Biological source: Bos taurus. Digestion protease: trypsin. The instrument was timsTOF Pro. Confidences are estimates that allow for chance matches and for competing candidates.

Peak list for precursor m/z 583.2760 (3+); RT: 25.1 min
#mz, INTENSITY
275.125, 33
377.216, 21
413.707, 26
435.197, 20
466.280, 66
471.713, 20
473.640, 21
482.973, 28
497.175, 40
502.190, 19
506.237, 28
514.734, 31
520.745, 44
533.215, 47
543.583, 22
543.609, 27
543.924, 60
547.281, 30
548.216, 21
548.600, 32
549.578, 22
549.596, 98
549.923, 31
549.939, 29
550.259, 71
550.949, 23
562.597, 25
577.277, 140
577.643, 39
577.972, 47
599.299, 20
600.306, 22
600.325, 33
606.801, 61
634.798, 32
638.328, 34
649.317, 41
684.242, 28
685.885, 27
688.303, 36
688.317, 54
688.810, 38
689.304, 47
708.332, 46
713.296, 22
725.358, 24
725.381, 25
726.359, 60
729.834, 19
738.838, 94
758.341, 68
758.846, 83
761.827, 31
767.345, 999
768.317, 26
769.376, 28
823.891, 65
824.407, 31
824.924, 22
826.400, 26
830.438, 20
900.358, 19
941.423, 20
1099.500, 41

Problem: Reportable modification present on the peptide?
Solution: Yes. To report: dioxidation on M5.

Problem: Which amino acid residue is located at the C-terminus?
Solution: Residue: lysine (K).

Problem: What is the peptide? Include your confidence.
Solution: TLGTM(+31.99)IASDTSGDYRK
How sure: strong, 90%

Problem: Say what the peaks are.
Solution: 466.28 y3; 638.33 y5; 725.36 y6; 826.40 y7; 413.71 y7(2+); 941.42 y8; 514.73 y9(2+); 1099.50 y10; 550.26 y10(2+); 606.80 y11(2+); 688.32 y12(2+); 738.84 y13(2+); 767.35 y14(2+); 823.89 y15(2+); 549.60 y15(3+); 649.32 b6; 708.33 y6-17; 729.83 y13-18(2+); 758.34 y14-18(2+); 758.85 y14-17(2+); 577.28 prec-18(3+); 435.20 int DYR